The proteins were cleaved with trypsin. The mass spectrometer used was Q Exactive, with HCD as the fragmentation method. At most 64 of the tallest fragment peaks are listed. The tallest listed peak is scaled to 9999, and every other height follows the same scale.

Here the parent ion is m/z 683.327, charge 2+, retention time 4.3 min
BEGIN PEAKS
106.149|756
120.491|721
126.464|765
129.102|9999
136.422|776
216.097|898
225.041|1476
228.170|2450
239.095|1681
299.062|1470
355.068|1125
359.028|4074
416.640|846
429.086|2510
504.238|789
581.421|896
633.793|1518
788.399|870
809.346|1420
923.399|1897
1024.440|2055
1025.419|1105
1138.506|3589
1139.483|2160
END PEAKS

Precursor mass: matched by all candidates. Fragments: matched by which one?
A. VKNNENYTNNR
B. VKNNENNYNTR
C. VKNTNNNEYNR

(C)
Matched fragment ions of the b and y series: 4 for A, 4 for B and 6 for C.

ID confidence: very strong
Peak identities: {"y9": 1138.506, "b2": 228.170, "y8": 1024.440, "y7": 923.399, "y10++": 633.793, "y6": 809.346}